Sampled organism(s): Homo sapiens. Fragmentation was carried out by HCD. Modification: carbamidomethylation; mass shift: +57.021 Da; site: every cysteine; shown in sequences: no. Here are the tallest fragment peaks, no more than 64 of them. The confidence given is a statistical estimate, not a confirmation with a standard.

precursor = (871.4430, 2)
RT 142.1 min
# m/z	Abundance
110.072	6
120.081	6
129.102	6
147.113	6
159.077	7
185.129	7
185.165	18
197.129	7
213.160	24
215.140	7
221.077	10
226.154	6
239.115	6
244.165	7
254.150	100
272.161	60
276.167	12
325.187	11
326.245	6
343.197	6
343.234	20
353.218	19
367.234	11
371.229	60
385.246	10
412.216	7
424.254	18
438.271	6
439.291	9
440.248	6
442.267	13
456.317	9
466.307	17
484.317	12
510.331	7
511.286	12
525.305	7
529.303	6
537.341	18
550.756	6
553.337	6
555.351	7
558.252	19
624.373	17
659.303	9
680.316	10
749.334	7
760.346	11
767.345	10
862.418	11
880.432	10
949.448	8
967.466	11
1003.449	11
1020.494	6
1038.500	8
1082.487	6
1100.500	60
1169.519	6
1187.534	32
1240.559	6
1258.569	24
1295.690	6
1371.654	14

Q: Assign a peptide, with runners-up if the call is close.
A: GTIVLASPGWTTHSISD
Conf.: confident

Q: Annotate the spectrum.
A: 254.150 is b3-H2O, 371.229 is b4, 272.161 is b3, 1100.500 is y10, 1187.534 is y11, 213.160 is internal IV, 1258.569 is y12, 343.234 is a4, 353.218 is b4-H2O, 558.252 is y5, 185.165 is internal IV-CO, 537.341 is b6-H2O, 624.373 is b7-H2O, 466.307 is b5-H2O, 1371.654 is y13, 484.317 is b5, 1003.449 is y9, 760.346 is y7, 221.077 is y2, 680.316 is internal PGWTTH, 659.303 is y6, 456.317 is a5, 197.129 is internal TI-H2O, 244.165 is a3, 215.140 is internal TI, 185.129 is internal LA, 159.077 is b2, 555.351 is b6, 1082.487 is y10-H2O, 550.756 is y10^2+, 1169.519 is y11-H2O, 326.245 is internal IVL, 1240.559 is y12-H2O, 239.115 is internal TH, 110.072 is immonium H

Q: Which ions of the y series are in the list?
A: y2, y5, y6, y7, y9, y10, y11, y12 and y13.